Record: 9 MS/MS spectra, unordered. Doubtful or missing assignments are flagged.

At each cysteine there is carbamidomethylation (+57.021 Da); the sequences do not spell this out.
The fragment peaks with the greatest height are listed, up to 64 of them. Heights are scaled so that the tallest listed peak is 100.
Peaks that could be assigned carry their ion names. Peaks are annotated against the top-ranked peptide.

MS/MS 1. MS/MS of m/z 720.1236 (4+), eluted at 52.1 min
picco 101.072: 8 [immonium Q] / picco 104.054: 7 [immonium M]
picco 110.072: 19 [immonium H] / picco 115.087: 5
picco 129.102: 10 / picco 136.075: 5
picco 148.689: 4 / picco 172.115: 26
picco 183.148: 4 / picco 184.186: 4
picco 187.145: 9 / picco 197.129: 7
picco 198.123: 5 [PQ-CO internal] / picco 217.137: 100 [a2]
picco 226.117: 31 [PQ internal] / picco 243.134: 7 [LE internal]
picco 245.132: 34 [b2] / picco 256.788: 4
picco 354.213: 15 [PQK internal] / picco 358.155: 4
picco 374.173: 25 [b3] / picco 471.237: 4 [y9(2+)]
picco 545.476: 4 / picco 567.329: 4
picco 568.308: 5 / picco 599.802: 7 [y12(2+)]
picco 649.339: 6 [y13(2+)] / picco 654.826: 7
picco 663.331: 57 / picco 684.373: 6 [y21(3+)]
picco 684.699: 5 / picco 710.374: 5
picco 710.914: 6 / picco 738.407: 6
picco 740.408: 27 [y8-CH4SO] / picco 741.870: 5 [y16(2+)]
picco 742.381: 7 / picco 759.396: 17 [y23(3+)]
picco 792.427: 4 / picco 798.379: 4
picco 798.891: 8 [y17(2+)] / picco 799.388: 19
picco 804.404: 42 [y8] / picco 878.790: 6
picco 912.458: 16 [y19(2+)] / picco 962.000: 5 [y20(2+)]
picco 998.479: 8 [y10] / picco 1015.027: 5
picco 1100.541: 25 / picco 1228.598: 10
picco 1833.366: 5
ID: MLEIDPQKVNINGGAVSLGHPIGM[Oxidation]SGAR [0.90]
PTMs: oxidation on M24; Calculated monoisotopic mass: 2876.4637 Da; Backbone bonds with an ion: 13 of 27; Stretches of unproven order: M1-L2, I4-D5, P6-Q7, N10-I11, G13-A15, S17-L18, P21-R28

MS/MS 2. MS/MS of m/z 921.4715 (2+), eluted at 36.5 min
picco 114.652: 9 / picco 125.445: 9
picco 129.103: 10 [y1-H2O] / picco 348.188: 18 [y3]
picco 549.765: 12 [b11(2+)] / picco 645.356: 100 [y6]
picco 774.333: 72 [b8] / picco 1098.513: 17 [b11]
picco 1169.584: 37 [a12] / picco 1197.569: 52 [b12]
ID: GASGTREDPNLVPSISNK [0.60]; else something unlisted [0.40]

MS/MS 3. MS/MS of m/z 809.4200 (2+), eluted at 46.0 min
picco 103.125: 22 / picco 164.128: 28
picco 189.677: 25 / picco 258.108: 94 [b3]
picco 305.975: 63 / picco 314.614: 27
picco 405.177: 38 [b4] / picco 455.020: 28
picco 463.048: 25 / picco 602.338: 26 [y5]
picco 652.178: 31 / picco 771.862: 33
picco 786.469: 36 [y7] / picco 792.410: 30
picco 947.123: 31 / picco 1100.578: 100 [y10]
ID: AADFIDQALAQKNGR [0.90]
PTMs: none; Calculated monoisotopic mass: 1616.8271 Da; Backbone bonds with an ion: 5 of 14; Stretches of unproven order: A1-D3, D6-A8, L9-A10, Q11-R15

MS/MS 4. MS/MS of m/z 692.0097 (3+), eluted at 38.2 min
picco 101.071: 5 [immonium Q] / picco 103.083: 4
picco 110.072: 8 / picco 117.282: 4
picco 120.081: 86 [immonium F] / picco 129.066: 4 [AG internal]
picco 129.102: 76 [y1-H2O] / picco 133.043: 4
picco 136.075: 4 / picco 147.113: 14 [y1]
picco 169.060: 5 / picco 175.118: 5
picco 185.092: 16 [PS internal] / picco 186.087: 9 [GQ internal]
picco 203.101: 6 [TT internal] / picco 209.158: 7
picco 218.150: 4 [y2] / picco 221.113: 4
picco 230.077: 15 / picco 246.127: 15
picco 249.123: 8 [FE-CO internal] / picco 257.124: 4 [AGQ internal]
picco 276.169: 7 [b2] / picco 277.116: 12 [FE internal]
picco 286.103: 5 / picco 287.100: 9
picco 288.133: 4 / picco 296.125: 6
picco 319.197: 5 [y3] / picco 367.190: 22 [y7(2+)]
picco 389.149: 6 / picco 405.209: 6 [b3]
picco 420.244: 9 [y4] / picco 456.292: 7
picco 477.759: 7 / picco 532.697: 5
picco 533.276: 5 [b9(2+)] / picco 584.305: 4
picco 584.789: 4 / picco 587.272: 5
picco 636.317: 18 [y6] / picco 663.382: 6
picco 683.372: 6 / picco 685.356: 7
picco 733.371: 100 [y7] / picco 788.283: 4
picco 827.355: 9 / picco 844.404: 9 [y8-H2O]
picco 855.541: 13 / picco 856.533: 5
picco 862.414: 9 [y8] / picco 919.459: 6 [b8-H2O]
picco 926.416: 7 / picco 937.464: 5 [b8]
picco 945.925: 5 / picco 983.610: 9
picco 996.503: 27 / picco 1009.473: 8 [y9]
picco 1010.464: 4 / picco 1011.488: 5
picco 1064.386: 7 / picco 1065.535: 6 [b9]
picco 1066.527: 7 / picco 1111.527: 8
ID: FKEKFEAGQFEPSETTAK [0.99]
PTMs: none; Calculated monoisotopic mass: 2073.0055 Da; Backbone bonds with an ion: 11 of 17; Stretches of unproven order: F1-K2, K4-G8, S13-E14

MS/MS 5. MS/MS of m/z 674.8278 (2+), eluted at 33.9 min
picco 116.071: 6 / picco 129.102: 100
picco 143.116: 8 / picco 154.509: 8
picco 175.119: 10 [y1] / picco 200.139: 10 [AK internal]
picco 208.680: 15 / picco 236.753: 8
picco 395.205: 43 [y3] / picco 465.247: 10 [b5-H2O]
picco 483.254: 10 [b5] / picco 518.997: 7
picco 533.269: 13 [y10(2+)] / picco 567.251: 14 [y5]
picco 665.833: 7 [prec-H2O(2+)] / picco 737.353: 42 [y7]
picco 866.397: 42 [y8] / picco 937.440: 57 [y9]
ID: [Gln->pyro-Glu]-QTAKAEGLGDGYR [0.99]
PTMs: cyclisation to pyroglutamate on the N-terminus; Calculated monoisotopic mass: 1347.6419 Da; Backbone bonds with an ion: 7 of 12; Stretches of unproven order: Q1-A3, G7-L8, G9-D10, G11-Y12

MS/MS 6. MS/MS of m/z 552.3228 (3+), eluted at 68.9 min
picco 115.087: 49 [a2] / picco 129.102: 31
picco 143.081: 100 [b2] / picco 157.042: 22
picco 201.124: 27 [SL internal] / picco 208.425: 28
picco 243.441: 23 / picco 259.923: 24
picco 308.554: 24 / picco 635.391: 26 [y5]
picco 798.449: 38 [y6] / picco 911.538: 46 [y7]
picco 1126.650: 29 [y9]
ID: AAATLTSKLYSLLFR [0.90]
PTMs: none; Calculated monoisotopic mass: 1653.9454 Da; Backbone bonds with an ion: 5 of 14; Stretches of unproven order: A3-T6, S7-K8, S11-R15

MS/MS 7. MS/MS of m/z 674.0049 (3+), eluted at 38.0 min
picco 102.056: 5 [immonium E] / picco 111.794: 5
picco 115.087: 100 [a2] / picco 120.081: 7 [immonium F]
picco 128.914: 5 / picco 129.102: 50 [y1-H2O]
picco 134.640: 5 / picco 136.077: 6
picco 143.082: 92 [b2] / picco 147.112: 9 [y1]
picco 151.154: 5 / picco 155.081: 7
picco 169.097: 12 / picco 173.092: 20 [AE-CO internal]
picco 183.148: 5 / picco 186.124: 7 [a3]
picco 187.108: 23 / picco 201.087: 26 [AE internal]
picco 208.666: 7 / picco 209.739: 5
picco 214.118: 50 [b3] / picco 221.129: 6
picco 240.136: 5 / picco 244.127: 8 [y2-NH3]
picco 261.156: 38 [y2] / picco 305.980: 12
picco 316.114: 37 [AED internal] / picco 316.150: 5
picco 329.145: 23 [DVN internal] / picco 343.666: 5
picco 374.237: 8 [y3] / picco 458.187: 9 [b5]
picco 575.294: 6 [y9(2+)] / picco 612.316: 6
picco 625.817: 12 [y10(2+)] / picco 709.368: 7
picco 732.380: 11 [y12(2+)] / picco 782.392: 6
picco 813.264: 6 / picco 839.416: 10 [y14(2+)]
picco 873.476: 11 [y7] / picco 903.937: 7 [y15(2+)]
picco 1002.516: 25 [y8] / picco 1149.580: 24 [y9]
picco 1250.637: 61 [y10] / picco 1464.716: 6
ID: AAAEDVNVTFEDQQKINK [0.99]
PTMs: none; Calculated monoisotopic mass: 2018.9909 Da; Backbone bonds with an ion: 12 of 17; Stretches of unproven order: N7-V8, D12-K15

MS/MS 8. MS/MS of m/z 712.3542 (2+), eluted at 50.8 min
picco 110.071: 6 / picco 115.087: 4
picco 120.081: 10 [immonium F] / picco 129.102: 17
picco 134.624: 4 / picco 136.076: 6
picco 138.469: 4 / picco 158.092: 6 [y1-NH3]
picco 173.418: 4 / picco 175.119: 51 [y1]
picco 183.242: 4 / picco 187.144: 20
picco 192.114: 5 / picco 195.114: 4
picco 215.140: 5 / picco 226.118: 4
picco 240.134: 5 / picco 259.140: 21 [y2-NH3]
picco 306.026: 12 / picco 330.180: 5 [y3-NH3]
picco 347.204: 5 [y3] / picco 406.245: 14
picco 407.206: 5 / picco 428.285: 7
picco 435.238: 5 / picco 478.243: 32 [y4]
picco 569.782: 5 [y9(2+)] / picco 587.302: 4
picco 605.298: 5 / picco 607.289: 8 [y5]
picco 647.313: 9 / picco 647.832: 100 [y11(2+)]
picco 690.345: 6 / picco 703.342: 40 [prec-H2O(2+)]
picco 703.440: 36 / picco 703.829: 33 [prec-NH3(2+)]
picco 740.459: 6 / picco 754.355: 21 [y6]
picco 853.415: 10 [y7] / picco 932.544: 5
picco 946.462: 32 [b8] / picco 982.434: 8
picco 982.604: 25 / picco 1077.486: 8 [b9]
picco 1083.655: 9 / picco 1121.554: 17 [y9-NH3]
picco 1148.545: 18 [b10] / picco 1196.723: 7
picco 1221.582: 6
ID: EGVREVFEMATR [0.99]
PTMs: none; Calculated monoisotopic mass: 1422.6925 Da; Backbone bonds with an ion: 9 of 11; Stretches of unproven order: G2-V3, R4-E5

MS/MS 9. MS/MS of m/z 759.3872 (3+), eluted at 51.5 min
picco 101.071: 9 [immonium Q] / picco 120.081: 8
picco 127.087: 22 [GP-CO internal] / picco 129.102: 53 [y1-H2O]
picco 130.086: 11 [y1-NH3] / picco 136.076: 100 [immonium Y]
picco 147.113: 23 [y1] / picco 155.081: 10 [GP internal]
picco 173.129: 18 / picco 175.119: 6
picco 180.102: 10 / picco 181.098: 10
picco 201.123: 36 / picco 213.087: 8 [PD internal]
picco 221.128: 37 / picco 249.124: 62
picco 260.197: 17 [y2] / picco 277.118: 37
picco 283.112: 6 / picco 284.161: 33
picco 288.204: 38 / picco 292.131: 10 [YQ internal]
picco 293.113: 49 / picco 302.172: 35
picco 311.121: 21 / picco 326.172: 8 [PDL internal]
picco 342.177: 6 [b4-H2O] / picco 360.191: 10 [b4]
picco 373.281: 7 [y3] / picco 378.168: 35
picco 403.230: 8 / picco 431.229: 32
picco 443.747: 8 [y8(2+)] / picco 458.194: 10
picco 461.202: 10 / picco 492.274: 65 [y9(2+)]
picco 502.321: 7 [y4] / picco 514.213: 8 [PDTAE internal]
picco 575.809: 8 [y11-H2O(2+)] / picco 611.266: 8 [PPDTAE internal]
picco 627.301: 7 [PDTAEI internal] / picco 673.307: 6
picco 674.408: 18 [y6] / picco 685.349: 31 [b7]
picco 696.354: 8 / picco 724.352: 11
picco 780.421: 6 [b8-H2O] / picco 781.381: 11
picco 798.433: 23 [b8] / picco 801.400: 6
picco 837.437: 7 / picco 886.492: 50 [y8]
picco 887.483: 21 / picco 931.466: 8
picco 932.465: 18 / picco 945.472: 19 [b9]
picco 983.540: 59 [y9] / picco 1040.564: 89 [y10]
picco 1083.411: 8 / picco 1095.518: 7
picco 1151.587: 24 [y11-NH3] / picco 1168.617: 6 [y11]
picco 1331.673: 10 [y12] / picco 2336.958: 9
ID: GSKSPDLLM[Oxidation]YQGPPDTAEIIK [0.99]
PTMs: oxidation on M9; Calculated monoisotopic mass: 2275.1406 Da; Backbone bonds with an ion: 13 of 20; Stretches of unproven order: G1-S4, P5-L7, P14-D15, T16-A17

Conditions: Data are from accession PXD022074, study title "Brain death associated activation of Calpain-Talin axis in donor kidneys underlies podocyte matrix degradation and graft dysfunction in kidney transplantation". The biological source of the sample is Homo sapiens. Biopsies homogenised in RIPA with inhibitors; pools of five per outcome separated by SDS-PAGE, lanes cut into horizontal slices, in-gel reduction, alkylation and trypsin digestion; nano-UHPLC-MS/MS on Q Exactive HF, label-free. Peptides were produced with trypsin as the protease. Acquisition was done on Q Exactive HF.